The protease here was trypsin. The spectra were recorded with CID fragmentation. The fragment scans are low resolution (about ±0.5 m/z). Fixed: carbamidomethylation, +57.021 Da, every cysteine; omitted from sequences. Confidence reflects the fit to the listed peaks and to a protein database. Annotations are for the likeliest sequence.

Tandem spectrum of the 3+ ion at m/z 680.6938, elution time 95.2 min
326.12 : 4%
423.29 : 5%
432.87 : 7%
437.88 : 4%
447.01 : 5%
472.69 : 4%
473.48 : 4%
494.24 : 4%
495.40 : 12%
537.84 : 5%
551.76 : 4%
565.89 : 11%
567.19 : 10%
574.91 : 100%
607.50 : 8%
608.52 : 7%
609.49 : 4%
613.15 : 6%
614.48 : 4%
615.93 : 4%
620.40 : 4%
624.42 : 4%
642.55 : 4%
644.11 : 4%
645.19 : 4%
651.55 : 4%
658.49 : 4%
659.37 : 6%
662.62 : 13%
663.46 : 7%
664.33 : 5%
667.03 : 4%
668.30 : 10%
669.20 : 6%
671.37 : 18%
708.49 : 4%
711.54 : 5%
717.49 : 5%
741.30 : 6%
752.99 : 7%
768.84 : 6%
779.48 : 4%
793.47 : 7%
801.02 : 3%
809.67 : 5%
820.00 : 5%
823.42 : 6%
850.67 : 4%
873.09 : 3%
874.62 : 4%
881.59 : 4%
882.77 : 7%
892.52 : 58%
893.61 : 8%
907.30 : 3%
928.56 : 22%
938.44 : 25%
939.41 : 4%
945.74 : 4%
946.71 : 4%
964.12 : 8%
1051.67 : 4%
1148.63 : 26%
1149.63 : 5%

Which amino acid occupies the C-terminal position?
Lysine [K].

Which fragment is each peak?
423.29 → y3+
607.50 → y5+
823.42 → y7+
938.44 → y8+
1051.67 → y9+
1148.63 → y10+
574.91 → y10++
624.42 → y11++
928.56 → y16++
964.12 → y17++
793.47 → b7+
892.52 → b8+
495.40 → b9++
717.49 → b13++
752.99 → b14++
565.89 → y10-H2O++
893.61 → b8+ M+1
939.41 → y8+ M+1
1149.63 → y10+ M+1

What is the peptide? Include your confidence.
LAEIHTQVPIDSEALFEK (prob. 99%)

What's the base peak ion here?
That's y10++ at m/z 574.91, in other words the last 10 residues (PIDSEALFEK), charge 2+.

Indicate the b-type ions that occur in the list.
b7, b8, b9, b13 and b14.